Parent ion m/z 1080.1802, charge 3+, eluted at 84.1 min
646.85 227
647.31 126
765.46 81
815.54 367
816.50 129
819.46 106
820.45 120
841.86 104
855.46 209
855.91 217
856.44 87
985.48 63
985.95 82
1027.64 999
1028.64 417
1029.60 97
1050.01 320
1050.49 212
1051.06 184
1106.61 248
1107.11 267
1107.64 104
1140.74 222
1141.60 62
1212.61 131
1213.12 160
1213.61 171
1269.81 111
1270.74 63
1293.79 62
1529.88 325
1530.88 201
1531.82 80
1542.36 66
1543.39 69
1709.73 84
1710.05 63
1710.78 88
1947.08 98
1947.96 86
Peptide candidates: {"[+304.2071]-RENDFNPDEC[+57.0215]QPYELPDGSVVINAR": "probable"}
Theoretical neutral mass: 3237.5321 Da
Matched intensity: 68%
Cleavages seen: 7 of 24
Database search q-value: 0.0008
Residues the ladder does not order: R1-D4, F5-D8, E9-Q11, P12-Y13, P16-D17, G18-R25
Ions assigned: {"1027.64": "y10", "1028.64": "y10 13C", "815.54": "y8", "1529.88": "y14", "1050.01": "b14++", "1106.61": "b15++", "646.85": "b8++", "1140.74": "y11", "855.46": "b11++", "1530.88": "y14 13C", "1212.61": "b17++", "816.50": "y8 13C", "820.45": "y15-H2O++", "1269.81": "y12", "819.46": "b4", "1947.08": "y17", "1947.96": "y17 13C", "1709.73": "b11", "765.46": "y14++", "985.48": "b13++", "1270.74": "y12 13C", "1141.60": "y11 13C"}

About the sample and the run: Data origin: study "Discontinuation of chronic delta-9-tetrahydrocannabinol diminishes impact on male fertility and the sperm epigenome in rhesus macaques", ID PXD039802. The sample under study is from Macaca mulatta. The digestion used trypsin. The instrument used was Orbitrap Fusion. Fragments were measured at unit resolution, so match them within 0.5 m/z.